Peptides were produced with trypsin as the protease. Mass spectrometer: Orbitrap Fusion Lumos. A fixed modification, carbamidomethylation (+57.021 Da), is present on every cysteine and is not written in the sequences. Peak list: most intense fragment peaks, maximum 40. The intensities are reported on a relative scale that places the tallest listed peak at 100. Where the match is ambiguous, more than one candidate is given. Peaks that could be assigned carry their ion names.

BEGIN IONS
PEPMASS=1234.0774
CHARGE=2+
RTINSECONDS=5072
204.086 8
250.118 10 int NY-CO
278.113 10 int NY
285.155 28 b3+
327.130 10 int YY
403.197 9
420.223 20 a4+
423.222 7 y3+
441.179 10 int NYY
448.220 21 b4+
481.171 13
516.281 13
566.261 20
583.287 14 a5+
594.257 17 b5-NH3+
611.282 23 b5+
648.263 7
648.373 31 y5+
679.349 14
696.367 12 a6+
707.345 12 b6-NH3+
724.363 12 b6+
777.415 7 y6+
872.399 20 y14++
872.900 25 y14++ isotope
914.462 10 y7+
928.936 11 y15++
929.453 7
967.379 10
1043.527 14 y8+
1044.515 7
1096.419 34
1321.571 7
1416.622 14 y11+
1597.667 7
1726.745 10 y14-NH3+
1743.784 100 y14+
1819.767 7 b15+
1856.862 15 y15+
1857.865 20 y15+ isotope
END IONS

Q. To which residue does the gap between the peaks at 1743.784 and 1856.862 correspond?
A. Here the gap is 113.078, a match for leucine or isoleucine (L/I) with its residue mass of 113.084.

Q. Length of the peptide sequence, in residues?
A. Length: 20 residues.

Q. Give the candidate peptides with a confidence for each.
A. GLNYYLPMVEEDEHEPKFEK
How sure: 99%